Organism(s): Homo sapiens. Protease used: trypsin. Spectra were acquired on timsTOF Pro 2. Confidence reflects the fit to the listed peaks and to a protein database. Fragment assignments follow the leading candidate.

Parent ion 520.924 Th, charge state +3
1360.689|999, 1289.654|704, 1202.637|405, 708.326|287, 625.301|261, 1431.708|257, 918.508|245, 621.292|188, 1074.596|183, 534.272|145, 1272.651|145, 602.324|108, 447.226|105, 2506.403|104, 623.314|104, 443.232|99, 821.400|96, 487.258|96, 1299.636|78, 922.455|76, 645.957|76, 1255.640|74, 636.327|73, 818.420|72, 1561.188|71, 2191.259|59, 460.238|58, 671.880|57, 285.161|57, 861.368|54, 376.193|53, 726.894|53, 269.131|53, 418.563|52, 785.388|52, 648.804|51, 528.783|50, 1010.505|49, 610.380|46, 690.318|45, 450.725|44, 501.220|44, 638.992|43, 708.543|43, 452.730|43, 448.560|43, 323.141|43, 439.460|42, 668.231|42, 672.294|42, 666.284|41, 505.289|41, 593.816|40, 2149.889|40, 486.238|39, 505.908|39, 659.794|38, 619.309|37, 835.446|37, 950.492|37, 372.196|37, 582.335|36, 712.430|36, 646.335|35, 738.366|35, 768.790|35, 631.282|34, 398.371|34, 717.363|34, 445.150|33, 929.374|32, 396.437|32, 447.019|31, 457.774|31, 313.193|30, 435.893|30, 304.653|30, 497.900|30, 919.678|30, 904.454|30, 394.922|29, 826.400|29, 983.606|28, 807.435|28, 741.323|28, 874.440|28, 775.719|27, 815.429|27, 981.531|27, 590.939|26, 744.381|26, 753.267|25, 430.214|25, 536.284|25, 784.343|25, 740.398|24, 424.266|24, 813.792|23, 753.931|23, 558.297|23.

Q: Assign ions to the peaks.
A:
mz,ion
372.196,int(SQR)
376.193,y3+
443.232,int(ASQR)
447.226,y4+
450.725,y9-H2O++
528.783,y10-H2O++
534.272,y5+
621.292,y6+
625.301,b6-H2O+
636.327,y12-H2O++
690.318,y7-H2O+
708.326,y7+
821.400,y8+
835.446,b8-H2O+
1010.505,b10-NH3+
1202.637,y11+
1272.651,y12-NH3+
1289.654,y12+
1360.689,y13+
1431.708,y14+

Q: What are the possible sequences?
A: EAASQRPLSSSASNR (0.99)

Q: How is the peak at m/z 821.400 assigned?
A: Peak m/z 821.400 -> y8+: the last 8 residues (LSSSASNR), charge 1+.

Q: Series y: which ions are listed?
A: y3, y4, y5, y6, y7, y8, y11, y12, y13 and y14.